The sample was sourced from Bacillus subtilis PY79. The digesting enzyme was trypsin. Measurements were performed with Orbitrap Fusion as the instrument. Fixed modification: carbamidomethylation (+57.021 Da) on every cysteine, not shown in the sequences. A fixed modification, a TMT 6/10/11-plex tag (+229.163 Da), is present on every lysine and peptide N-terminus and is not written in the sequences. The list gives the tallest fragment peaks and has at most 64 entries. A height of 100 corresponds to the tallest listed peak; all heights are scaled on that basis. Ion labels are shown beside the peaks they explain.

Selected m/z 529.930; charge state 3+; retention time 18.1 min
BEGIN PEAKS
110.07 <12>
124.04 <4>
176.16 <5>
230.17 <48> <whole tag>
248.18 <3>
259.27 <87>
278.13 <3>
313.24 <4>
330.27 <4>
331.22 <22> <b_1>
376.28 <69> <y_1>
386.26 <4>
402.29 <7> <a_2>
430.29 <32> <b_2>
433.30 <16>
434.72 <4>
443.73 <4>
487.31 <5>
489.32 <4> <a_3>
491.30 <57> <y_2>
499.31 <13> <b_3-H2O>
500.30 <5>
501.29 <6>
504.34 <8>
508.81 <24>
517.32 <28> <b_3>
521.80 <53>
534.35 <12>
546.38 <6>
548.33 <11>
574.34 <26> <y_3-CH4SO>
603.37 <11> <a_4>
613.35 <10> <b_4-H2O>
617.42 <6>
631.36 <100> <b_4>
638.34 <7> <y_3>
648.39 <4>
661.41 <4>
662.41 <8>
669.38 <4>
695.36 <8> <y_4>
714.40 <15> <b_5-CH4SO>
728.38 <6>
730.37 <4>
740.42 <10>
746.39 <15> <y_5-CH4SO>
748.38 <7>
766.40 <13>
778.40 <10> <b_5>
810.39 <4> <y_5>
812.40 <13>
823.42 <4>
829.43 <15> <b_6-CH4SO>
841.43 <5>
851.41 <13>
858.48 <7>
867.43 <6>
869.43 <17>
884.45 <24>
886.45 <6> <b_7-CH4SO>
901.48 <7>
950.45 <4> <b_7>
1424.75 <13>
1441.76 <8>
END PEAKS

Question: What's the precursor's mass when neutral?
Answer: 1586.768 Da, from (m/z − 1.00728) × 3.

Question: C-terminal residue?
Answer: Lysine, symbol K.

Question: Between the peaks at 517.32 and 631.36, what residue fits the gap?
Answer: The separation is 114.04, consistent with asparagine (N) at residue mass 114.04.

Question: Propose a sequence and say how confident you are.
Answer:
* TVSNM[+15.9949]DGM[+15.9949]DK (confidence 99%)